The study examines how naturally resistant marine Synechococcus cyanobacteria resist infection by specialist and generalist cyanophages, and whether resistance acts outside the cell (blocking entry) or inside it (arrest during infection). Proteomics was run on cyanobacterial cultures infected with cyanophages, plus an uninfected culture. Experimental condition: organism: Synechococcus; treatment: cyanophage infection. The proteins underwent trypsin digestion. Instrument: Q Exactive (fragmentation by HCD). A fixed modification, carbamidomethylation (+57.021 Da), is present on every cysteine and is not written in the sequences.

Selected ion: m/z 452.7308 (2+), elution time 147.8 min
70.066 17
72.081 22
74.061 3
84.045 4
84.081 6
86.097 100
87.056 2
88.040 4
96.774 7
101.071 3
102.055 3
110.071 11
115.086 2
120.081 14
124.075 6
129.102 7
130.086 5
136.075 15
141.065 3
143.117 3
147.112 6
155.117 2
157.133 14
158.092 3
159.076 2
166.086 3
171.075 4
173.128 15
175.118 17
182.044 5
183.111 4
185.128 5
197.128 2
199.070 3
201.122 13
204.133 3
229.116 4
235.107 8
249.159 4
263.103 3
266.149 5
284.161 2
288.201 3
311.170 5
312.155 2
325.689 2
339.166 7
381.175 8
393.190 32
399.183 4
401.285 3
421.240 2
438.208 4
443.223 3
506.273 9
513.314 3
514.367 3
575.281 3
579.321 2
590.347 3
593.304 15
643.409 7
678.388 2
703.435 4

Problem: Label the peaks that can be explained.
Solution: y1 +R 175.118, y3 +SM 393.190, y4 +I 506.273, y5 +S 593.304, b2 +(pyro)-QS 199.070, b3 +L 312.155, b4 +S 399.183, y1-NH3 158.092, b2-NH3 182.044, b4-H2O 381.175, a1 84.045, a2 171.075, a3 284.161, internal-SL-CO 173.128, internal-SL-H2O 183.111, internal-SL 201.122, Imm-L/I 86.097, Imm-Q 101.071

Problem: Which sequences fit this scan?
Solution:
#1 (pyro)-QSLSISMR (high, 99%)

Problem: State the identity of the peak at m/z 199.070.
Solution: m/z 199.070: b2, the first 2 residues (QS), charge 1+.

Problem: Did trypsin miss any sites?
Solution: Count: 0.

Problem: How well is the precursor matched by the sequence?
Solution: Expected m/z 452.7315; deviation -1.5 ppm.